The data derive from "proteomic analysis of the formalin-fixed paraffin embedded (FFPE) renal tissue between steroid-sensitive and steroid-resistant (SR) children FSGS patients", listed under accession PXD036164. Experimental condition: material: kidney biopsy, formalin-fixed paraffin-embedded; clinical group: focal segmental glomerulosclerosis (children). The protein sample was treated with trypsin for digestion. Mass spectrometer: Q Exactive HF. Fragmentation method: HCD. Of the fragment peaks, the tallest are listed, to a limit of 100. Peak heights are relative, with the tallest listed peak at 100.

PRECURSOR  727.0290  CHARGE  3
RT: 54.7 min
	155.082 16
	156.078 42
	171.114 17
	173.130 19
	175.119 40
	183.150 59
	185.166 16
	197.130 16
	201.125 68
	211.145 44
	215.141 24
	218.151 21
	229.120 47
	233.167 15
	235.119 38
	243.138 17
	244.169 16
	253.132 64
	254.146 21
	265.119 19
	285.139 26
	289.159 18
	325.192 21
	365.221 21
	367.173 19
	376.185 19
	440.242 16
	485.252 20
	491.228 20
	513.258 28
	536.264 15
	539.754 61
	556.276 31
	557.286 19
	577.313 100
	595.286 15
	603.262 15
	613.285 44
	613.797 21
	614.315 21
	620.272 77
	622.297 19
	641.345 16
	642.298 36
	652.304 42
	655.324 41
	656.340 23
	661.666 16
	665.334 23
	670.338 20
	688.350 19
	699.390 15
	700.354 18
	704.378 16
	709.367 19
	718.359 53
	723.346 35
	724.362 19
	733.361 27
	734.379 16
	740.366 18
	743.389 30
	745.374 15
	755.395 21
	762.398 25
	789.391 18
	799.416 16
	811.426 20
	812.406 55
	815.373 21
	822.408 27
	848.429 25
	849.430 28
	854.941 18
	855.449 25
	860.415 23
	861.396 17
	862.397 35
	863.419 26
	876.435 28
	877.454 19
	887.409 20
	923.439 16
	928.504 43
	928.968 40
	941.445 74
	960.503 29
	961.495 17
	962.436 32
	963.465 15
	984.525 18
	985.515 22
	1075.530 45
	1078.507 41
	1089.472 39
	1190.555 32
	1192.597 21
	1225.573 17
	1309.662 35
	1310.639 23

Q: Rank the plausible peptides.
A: GPVVM(ox)AEDFLDINGQPINPH
Match probability: 99%

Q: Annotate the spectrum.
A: 577.31 (y5+), 253.13 (y2+), 1075.53 (b10+), 156.08 (y1+), 235.12 (y2-H2O+), 1190.56 (b11+), 962.44 (b9+), 876.44 (y8+), 762.40 (y7+), 815.37 (b8+), 254.15 (b3+), 367.17 (y3+), 688.35 (y6-NH3+), 289.16 (y5++), 740.37 (y13++), 155.08 (b2+), 963.47 (y17++), 745.37 (y7-NH3+)

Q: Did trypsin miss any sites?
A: Missed cleavages: none.

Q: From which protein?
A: V-type proton ATPase subunit B, kidney isoform (ATP6V1B1, P15313), residues 136 to 155.

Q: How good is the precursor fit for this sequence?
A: Compared with the calculated m/z (727.0211), the error amounts to +10.8 ppm.